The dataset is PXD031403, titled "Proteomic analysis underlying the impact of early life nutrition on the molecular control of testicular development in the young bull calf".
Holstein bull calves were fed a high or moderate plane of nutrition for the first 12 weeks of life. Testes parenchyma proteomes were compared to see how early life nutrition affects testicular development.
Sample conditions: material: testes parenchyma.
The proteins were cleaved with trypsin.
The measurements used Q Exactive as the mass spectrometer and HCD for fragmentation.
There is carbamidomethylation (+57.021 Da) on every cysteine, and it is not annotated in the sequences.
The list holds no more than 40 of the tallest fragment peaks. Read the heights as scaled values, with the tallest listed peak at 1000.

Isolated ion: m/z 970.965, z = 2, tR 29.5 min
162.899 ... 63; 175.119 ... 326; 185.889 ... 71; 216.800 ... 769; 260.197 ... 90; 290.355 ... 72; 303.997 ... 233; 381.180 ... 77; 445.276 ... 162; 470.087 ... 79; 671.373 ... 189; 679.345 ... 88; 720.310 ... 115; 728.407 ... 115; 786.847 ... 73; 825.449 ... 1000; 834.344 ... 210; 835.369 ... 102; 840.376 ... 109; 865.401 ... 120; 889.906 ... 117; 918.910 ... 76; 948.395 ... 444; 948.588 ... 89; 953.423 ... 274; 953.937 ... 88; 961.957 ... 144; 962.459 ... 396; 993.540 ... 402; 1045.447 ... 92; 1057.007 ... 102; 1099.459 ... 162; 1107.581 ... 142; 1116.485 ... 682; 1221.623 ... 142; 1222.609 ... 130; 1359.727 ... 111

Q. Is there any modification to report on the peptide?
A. Yes, the following: cyclisation to pyroglutamate on the N-terminus.

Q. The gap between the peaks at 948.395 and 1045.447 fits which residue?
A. That is a gap of 97.052, so it matches proline (P) (residue mass 97.053).

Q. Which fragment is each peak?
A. 260.197 (y_2 +LK), 445.276 (y_4 +GQ), 671.373 (y_6 +PE), 825.449 (y_8 +PG), 993.540 (y_10 +PA), 1107.581 (y_11 +N), 1221.623 (y_12 +N), 720.310 (b_6), 834.344 (b_7 +N), 948.395 (b_8 +N), 1045.447 (b_9 +P), 1116.485 (b_10 +A), 1099.459 (b_10-NH3), 961.957 (prec-H2O²⁺), 962.459 (prec-NH3²⁺), 381.180 (internal PGPE)

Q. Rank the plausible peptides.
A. (pyro)-QQQQSHNNPAPGPEGQLK
Estimated probability: 0.99
Also possible: n/a

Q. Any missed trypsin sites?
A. It has none.

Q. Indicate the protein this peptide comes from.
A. Nucleobindin-1 (NUCB1, Q0P569), residues 415 to 432.